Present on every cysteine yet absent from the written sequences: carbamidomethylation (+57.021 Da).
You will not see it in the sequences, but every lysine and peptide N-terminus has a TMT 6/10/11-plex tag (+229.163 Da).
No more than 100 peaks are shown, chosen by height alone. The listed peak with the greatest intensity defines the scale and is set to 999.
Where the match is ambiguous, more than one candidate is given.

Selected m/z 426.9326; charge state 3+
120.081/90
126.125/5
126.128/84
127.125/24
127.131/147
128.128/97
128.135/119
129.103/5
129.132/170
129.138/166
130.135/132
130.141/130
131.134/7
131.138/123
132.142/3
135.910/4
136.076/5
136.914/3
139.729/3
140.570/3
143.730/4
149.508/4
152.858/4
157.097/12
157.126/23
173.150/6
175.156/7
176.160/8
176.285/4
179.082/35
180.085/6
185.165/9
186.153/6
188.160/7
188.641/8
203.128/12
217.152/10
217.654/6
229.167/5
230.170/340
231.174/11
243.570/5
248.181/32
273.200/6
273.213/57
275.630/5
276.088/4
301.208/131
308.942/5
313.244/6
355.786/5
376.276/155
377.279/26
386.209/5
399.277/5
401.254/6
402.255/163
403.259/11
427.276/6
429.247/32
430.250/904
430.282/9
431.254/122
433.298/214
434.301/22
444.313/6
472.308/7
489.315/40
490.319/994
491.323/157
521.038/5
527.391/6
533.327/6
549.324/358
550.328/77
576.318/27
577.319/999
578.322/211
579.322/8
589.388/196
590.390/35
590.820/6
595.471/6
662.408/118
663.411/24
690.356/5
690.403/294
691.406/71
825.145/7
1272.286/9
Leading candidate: AEFIVGGK
Assignment confidence: 0.99
PTMs: only the fixed ones | Chemical formula: C54[13C]8H101N11[15N]2O15 | Share of listed intensity explained: 94% | Protein: Casein kinase I isoform alpha (CSNK1A1, P48729) | Position in protein: 9-16 | Protein's organism: Homo sapiens | Precursor neutral mass: 1277.776 Da
Matched peaks:
| m/z | ion |
|---|---|
| 376.276 | y1 |
| 188.641 | y1++ |
| 433.298 | y2 |
| 217.152 | y2++ |
| 490.319 | y3 |
| 589.388 | y4 |
| 301.208 | b1 |
| 430.250 | b2 |
| 577.319 | b3 |
| 690.403 | b4 |
| 472.308 | y3-H2O |
| 273.213 | a1 |
| 402.255 | a2 |
| 549.324 | a3 |
| 662.408 | a4 |
| 129.103 | internal VG-CO |
| 157.097 | internal VG |
| 120.081 | immonium F |
| 230.170 | intact tag |
| 126.125 | tag reporter |
| 126.128 | tag reporter |
| 127.125 | tag reporter |
| 127.131 | tag reporter |
| 128.128 | tag reporter |
| 128.135 | tag reporter |
| 129.132 | tag reporter |
| 129.138 | tag reporter |
| 130.135 | tag reporter |
| 130.141 | tag reporter |
| 131.134 | tag reporter |
| 131.138 | tag reporter |
| 132.142 | tag reporter 13C |
| 217.654 | y2++ 13C |
| 231.174 | intact tag 13C |
| 377.279 | y1 13C |
| 403.259 | a2 13C |
| 431.254 | b2 13C |
| 434.301 | y2 13C |
| 491.323 | y3 13C |
| 550.328 | a3 13C |
| 578.322 | b3 13C |
| 579.322 | b3 13C2 |
| 590.390 | y4 13C |
| 663.411 | a4 13C |
| 691.406 | b4 13C |

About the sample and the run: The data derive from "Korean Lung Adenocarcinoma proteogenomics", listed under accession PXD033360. The sample was obtained from Homo sapiens. Sample conditions: material: lung tissue; clinical group: never-smoker lung adenocarcinoma without EGFR or ALK alteration; extract: tryptic peptides, high-pH reversed-phase fraction, global proteome; fraction: 14. enzyme=trypsin. The instrument in this experiment was Q Exactive; ions were fragmented by HCD.